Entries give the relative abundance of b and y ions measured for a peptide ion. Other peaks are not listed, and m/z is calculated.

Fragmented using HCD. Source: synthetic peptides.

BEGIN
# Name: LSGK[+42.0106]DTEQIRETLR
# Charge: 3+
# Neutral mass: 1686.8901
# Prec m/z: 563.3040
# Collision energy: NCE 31
#m/z,abundance,Ion
175.119,4.0,y1
201.123,8.0,b2
394.243,1.0,y6++
458.272,4.0,y7++
522.793,3.0,y8++
573.317,24.0,y9++
630.831,56.0,y10++
715.884,13.0,y11++
744.394,86.0,y12++
787.910,100.0,y13++
END

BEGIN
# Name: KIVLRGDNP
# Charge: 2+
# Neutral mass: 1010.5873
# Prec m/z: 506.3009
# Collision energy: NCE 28
#m/z,abundance,Ion
116.071,43.0,y1
230.114,7.0,y2
242.186,11.0,b2
341.255,4.0,b3
391.748,5.0,b7++
448.769,31.0,b8++
558.263,6.0,y5
610.440,2.0,b5
671.347,21.0,y6
770.416,100.0,y7
782.488,13.0,b7
883.500,58.0,y8
896.531,24.0,b8
END

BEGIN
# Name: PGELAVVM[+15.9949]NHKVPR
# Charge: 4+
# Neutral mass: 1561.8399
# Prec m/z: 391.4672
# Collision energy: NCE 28
#m/z,abundance,Ion
155.081,7.0,b2
175.119,4.0,y1
272.172,19.0,y2
284.124,39.0,b3
318.701,7.0,y5++
332.852,5.0,y8+++
365.875,4.0,y9+++
371.240,12.0,y3
375.722,6.0,y6++
397.208,41.0,b4
398.210,8.0,b11+++
449.240,43.0,y7++
468.245,45.0,b5
498.774,100.0,y8++
499.335,7.0,y4
548.308,31.0,y9++
567.314,6.0,b6
583.827,4.0,y10++
636.394,7.0,y5
733.401,1.0,y13++
750.437,9.0,y6
897.472,2.0,y7
END

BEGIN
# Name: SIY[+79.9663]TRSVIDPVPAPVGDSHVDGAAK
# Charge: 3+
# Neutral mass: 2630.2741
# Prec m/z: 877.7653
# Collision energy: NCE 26
#m/z,abundance,Ion
147.113,2.0,y1
201.123,2.0,b2
218.150,1.0,y2
346.208,4.0,y4
444.153,1.0,b3
461.235,2.0,y5
478.725,2.0,y10++
558.260,13.0,b9++
560.304,2.0,y6
576.786,75.0,y12++
606.787,20.0,b10++
612.304,7.0,y13++
656.321,13.0,b11++
660.831,100.0,y14++
697.363,2.0,y7
704.847,4.0,b12++
710.365,1.0,y15++
740.366,4.0,b13++
758.891,7.0,y16++
784.395,5.0,y8
887.402,2.0,b7
899.422,2.0,y9
956.443,10.0,y10
1000.486,8.0,b8
1055.512,3.0,y11
1115.513,34.0,b9
1143.544,1.0,b21++
1152.564,27.0,y12
1212.566,2.0,b10
1223.601,4.0,y13
1311.634,46.0,b11
1320.654,33.0,y14
1479.724,3.0,b13
END

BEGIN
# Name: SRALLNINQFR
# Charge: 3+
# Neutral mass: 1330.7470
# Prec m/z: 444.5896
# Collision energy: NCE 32
#m/z,abundance,Ion
158.092,4.0,b3++
175.119,17.0,y1
244.140,5.0,b2
271.176,2.0,b5++
315.178,11.0,b3
322.187,14.0,y2
328.198,2.0,b6++
384.740,3.0,b7++
428.262,67.0,b4
450.246,32.0,y3
541.346,43.0,b5
564.289,91.0,y4
655.389,100.0,b6
677.373,20.0,y5
768.473,7.0,b7
791.416,11.0,y6
END

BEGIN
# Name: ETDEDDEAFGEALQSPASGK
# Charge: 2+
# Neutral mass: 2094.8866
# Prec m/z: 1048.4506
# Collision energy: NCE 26
#m/z,abundance,Ion
204.134,12.0,y2
231.098,2.0,b2
291.166,14.0,y3
346.124,2.0,b3
362.203,5.0,y4
459.256,66.0,y5
475.167,5.0,b4
546.288,76.0,y6
590.194,7.0,b5
674.347,29.0,y7
705.221,10.0,b6
787.431,33.0,y8
834.264,14.0,b7
858.468,45.0,y9
905.301,26.0,b8
987.511,13.0,y10
1044.532,100.0,y11
1052.369,22.0,b9
1109.391,5.0,b10
1191.600,63.0,y12
1238.433,10.0,b11
1262.638,34.0,y13
1309.470,10.0,b12
1391.680,8.0,y14
1422.554,6.0,b13
1506.707,8.0,y15
1550.613,7.0,b14
1621.734,5.0,y16
1637.645,2.0,b15
END

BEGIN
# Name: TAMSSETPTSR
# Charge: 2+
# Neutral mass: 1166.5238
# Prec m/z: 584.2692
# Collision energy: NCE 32
#m/z,abundance,Ion
173.092,52.0,b2
175.119,3.0,y1
262.151,2.0,y2
304.133,8.0,b3
363.199,1.0,y3
391.165,3.0,b4
460.251,35.0,y4
498.227,3.0,y9++
561.299,35.0,y5
690.342,22.0,y6
777.374,51.0,y7
864.406,100.0,y8
995.446,49.0,y9
1066.483,3.0,y10
END

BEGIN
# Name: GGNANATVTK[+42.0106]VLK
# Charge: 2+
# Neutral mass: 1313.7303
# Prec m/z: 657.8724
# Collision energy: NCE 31
#m/z,abundance,Ion
115.050,8.0,b2
147.113,13.0,y1
229.093,55.0,b3
260.197,15.0,y2
300.130,31.0,b4
359.265,14.0,y3
414.173,5.0,b5
485.210,9.0,b6
529.371,15.0,y4
630.419,46.0,y5
729.487,44.0,y6
830.535,100.0,y7
901.572,71.0,y8
1015.615,71.0,y9
1086.652,16.0,y10
END

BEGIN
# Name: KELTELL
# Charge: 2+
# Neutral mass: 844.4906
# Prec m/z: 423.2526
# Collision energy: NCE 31
#m/z,abundance,Ion
132.102,100.0,y1
245.186,19.0,y2
258.145,14.0,b2
371.229,27.0,b3
472.277,11.0,b4
601.319,68.0,b5
714.403,29.0,b6
END

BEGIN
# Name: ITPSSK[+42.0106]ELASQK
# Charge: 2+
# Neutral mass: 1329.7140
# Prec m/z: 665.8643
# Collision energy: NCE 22
#m/z,abundance,Ion
215.139,6.0,b2
362.203,2.0,y3
558.798,100.0,y10++
609.322,4.0,y11++
1116.589,10.0,y10
END